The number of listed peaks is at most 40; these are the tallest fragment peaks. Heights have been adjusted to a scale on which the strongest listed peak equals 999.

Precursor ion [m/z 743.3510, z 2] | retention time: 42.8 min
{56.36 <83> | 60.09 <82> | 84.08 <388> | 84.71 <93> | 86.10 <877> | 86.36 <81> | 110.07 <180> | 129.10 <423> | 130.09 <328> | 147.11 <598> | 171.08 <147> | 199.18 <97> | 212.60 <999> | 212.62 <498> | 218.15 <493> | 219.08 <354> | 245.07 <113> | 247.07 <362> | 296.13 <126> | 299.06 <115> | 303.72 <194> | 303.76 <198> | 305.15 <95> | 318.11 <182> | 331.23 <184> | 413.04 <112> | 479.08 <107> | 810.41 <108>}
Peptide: DMATGHQADLDLAK 0.90
Modifications: none | Error: -3.7 ppm | Explained intensity: 57% | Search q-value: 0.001 | Source protein: Histidine--tRNA ligase (hisS, A0ABN9YIN2) | Protein's organism: Fructobacillus tropaeoli | Measured neutral mass: 1484.687 Da | Order not shown by the fragments: D1-M2, T4-D11
Peak labels: 84.08 K-NH3 immonium; 86.10 L/I immonium; 110.07 H immonium; 129.10 y1-H2O; 130.09 y1-NH3; 147.11 y1; 218.15 y2; 219.08 a2; 247.07 b2; 318.11 b3; 331.23 y3

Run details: Sample species: Fructobacillus tropaeoli. The sample: strain: CRL 2034; material: cell-free extract; medium: MRSf; time: 24 h growth; extract: size-exclusion chromatography selenium peak fraction, trypsin digest. The sample was digested using trypsin. Tandem mass spectra were obtained on Q Exactive HF by means of HCD fragmentation.